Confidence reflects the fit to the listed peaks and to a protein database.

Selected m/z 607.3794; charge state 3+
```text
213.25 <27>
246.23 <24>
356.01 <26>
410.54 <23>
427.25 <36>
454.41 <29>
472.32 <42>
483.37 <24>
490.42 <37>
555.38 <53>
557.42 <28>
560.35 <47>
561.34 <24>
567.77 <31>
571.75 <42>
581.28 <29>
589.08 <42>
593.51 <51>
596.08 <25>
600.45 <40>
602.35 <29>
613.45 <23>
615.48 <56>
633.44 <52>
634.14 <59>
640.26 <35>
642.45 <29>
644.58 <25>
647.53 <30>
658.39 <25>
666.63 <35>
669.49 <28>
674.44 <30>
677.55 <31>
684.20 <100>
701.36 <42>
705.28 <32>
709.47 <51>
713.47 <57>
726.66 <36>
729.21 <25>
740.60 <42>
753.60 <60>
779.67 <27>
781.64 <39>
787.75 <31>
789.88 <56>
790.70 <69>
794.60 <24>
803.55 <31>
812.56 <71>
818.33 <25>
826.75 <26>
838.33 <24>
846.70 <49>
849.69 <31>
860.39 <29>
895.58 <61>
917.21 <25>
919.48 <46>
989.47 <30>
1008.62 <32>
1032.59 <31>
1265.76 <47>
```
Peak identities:
246.23 y2
472.32 y4
600.45 y5
713.47 y6
812.56 y7
1265.76 y11
633.44 y11++
684.20 y12++
740.60 y13++
789.88 y14++
846.70 y15++
454.41 b4
555.38 b5
895.58 b8
1008.62 b9
794.60 y7-H2O
Suggested sequence: KIVITPENIVLKPEVK
Certainty: 0.99
Also possible: none found
Taxon: Pogona vitticeps; Order not fixed by the main ion series: P6-N8, P13-E14, V15-K16

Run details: The sample was taken from Pogona vitticeps. Proteins were proteolysed with trypsin. Instrument for these spectra: Orbitrap Fusion Lumos. Fragment m/z values are accurate only to about 0.5.